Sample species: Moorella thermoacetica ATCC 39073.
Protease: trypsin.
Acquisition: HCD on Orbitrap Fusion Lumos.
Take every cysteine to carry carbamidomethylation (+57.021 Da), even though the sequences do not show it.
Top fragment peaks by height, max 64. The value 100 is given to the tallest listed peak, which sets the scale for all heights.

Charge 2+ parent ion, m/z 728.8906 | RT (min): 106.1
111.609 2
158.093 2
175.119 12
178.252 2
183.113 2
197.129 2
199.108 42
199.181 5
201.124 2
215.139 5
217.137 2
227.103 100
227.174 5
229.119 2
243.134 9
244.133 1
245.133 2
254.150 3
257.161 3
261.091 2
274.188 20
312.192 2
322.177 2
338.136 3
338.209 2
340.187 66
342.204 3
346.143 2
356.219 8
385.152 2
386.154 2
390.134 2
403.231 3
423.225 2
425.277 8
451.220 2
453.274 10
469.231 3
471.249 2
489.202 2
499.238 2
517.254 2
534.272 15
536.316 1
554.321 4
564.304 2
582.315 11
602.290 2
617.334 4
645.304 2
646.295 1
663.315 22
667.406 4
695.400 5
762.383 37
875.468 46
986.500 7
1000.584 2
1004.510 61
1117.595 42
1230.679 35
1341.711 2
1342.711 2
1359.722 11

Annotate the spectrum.
158.093: y1-NH3; 175.119: y1; 199.108: a2; 199.181: int. LL-CO; 201.124: int. VE-CO; 215.139: int. EL-CO; 227.103: b2; 227.174: int. LL; 229.119: int. VE; 243.134: int. EL; 257.161: y2-NH3; 261.091: int. EM; 274.188: y2; 312.192: a3; 322.177: b3-H2O; 338.209: int. ELL-H2O; 340.187: b3; 342.204: int. ELV; 356.219: int. ELL; 390.134: int. EME; 403.231: y3; 425.277: a4; 453.274: b4; 471.249: int. ELVE; 489.202: int. VEME; 534.272: y4; 554.321: a5; 564.304: b5-H2O; 582.315: b5; 645.304: y5-H2O; 663.315: y5; 667.406: a6; 695.400: b6; 762.383: y6; 875.468: y7; 986.500: y8-H2O; 1004.510: y8; 1117.595: y9; 1230.679: y10; 1341.711: y11-H2O; 1342.711: y11-H2O iso1; 1359.722: y11

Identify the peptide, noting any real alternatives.
PELLELVEMEVR
How sure: high
Alternatives: none in contention

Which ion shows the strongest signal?
The peak at m/z 227.103 is b2: the first 2 residues (PE), charge 1+.

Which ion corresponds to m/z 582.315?
The peak at m/z 582.315 is the ion b5, which here means the first 5 residues (PELLE), charge 1+.

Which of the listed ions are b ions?
b2, b3, b4, b5 and b6.

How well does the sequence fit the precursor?
From the calculated m/z, 728.8894, an error of +1.6 ppm follows.